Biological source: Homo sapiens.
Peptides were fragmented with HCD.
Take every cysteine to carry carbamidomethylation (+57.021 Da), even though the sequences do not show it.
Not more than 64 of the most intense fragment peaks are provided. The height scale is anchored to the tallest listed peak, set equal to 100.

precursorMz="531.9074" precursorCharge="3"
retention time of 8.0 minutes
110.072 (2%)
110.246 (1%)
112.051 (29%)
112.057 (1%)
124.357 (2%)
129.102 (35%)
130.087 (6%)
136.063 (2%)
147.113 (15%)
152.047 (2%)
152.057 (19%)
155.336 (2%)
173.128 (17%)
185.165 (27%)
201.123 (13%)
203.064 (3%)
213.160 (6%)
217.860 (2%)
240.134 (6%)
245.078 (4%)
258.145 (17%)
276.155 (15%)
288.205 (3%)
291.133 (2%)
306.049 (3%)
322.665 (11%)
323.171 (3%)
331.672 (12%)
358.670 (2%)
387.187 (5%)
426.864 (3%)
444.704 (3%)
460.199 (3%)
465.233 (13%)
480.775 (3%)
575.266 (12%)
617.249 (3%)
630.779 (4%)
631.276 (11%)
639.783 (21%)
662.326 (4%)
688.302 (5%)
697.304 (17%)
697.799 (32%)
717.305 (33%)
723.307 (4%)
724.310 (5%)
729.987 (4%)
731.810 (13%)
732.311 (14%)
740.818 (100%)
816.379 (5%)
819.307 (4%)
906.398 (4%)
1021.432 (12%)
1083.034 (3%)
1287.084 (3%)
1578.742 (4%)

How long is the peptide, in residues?
Residues: 13.

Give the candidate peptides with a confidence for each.
  ISDEKDEDEKEEK, probability 99%

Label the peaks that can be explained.
129.10 [y1-H2O], 130.09 [y1-NH3], 147.11 [y1], 173.13 [a2], 201.12 [b2], 203.06 [int. SD], 245.08 [int. DE], 258.15 [y2-H2O], 276.16 [y2], 322.67 [y5-H2O 2+], 331.67 [y5 2+], 387.19 [y3-H2O], 426.86 [y10 3+], 444.70 [y7-H2O 2+], 575.27 [y9 2+], 630.78 [y10-H2O 2+], 631.28 [y10-NH3 2+], 639.78 [y10 2+], 697.30 [y11 2+], 724.31 [b12 2+], 731.81 [y12-H2O 2+], 732.31 [y12-NH3 2+], 740.82 [y12 2+], 906.40 [y7], 1021.43 [y8]